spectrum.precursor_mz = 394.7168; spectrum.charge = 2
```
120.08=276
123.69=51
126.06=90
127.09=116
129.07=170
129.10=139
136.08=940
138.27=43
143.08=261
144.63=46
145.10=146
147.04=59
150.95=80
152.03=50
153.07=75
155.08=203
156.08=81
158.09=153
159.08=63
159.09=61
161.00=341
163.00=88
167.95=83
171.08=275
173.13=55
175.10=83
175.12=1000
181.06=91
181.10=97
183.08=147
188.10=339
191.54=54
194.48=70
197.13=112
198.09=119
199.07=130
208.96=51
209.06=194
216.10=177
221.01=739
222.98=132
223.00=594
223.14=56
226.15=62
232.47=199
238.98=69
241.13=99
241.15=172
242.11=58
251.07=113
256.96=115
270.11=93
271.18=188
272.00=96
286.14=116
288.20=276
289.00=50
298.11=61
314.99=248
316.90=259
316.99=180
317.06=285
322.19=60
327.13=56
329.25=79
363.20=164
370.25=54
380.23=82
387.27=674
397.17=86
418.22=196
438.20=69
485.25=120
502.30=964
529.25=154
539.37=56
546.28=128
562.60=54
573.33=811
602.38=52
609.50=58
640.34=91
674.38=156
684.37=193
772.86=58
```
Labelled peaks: 175.12 is y1 +R, 288.20 is y2 +L, 387.27 is y3 +V, 502.30 is y4 +D, 573.33 is y5 +A, 674.38 is y6 +T, 216.10 is b2 +NT, 158.09 is y1-NH3, 271.18 is y2-NH3, 370.25 is y3-NH3, 198.09 is b2-H2O, 199.07 is b2-NH3, 270.11 is b3-NH3, 188.10 is a2, 286.14 is internal-ADV
Putative peptide: NTADVLR
Conf.: very high
Calculated monoisotopic mass: 787.4188 Da | Mass error: +0.3 ppm | Explained intensity: 34% | Bonds covered: 6 of 6 | Order taken from the database: none

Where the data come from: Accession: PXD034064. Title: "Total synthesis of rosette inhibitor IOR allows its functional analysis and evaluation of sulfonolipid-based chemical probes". Proteolytic enzyme: trypsin.